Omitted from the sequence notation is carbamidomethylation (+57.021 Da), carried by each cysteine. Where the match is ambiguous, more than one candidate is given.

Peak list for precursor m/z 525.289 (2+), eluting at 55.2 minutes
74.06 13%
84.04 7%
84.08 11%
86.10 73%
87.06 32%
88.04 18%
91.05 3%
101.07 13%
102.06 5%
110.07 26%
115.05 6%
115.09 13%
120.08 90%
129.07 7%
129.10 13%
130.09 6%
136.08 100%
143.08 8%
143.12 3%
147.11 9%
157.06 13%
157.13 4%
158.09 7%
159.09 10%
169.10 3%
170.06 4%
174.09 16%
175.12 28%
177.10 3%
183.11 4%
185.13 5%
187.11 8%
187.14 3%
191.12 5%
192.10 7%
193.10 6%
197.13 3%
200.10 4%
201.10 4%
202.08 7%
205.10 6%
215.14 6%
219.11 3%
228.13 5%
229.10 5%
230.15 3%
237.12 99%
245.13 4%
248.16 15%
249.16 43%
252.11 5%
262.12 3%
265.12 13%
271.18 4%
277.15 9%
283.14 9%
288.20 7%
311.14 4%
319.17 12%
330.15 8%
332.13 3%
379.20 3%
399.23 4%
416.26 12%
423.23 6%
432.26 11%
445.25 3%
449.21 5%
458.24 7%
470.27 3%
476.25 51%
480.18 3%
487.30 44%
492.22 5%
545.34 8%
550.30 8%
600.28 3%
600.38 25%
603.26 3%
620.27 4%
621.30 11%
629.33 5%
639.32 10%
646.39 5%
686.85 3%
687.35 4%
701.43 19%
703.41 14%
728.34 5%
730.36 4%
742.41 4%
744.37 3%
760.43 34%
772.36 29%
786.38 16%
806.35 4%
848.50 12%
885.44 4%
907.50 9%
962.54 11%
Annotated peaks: 74.06 (imm(T)) | 86.10 (imm(L/I)) | 115.09 (a2) | 120.08 (imm(F)) | 143.08 (b2) | 158.09 (y1-17) | 175.12 (y1) | 262.12 (internal FGG) | 319.17 (y3) | 432.26 (y4) | 445.25 (y9-18^2+) | 545.34 (y5) | 646.39 (y6) | 703.41 (y7) | 760.43 (y8) | 907.50 (y9)
Assignment: AAFGGTLIGSR
Match probability: 0.99
Modified residues: none
Elemental formula: C46H76N14O14
Theoretical neutral mass: 1048.5665 Da
Backbone bonds with an ion: 8 of 10
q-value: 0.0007
Species: Segatella baroniae
Neutral mass: 1048.563 Da
Another precursor seems to contribute: TYFYPMTK (2+, m/z 525.75): 147.11 (y1) | 248.16 (y2) | 265.12 (b2) | 379.20 (y3) | 476.25 (y4) | 639.32 (y5) | 786.38 (y6)

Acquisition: This one is from Segatella baroniae B14. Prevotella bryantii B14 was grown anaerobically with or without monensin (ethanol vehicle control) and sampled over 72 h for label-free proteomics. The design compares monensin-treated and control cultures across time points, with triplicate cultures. Sample conditions: strain: B14; material: cells; medium: M2-B. The proteins had been digested by trypsin. Fragmentation by HCD; spectra measured on Q Exactive HF.